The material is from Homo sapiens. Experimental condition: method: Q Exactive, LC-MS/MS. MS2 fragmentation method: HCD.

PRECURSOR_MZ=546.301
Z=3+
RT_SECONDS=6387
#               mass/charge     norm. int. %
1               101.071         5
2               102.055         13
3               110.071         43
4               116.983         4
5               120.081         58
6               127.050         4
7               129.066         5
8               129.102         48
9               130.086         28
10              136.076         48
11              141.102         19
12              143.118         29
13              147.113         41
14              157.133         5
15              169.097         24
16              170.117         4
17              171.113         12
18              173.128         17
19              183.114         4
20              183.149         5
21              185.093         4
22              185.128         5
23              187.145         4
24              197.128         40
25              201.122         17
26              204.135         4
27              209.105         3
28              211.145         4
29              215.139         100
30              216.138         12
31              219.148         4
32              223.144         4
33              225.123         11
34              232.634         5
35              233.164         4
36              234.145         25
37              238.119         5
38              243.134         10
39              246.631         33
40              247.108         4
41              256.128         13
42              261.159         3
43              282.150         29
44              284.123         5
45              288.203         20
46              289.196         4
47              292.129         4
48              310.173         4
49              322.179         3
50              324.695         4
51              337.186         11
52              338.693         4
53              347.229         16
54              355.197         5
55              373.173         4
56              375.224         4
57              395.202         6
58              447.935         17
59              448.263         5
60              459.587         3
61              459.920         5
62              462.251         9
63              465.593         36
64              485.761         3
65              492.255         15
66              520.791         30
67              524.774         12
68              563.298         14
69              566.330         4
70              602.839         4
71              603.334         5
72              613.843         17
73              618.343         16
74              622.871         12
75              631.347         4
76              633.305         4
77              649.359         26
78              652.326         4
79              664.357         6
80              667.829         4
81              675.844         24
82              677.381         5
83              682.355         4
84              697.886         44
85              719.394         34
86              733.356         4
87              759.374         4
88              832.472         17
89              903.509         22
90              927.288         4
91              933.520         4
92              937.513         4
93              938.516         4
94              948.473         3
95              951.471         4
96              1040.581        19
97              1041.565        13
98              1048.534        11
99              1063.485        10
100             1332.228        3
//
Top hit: ELPASVHALTGVDLSK
Estimated confidence: 0.99
Lower-ranked matches: none in contention
Elemental formula: C72H121N19O24
Monoisotopic mass: 1635.8832 Da
Explained intensity: 50%
Species: Homo sapiens
Precursor neutral mass: 1635.881 Da
Fragment assignments:
147.113: y1
234.145: y2
347.229: y3
462.251: y4
618.343: y6
719.394: y7
832.472: y8
903.509: y9
1040.581: y10
520.791: y10^2+
613.843: y12^2+
649.359: y13^2+
697.886: y14^2+
465.593: y14^3+
243.134: b2
129.102: y1-H2O
130.086: y1-NH3
216.138: y2-H2O
225.123: b2-H2O
322.179: b3-H2O
102.055: a1
215.139: a2
238.119: int PAS-H2O
256.128: int PAS
355.197: int PASV
373.173: int TGVD
395.202: int ASVH
492.255: int PASVH
110.071: imm(H)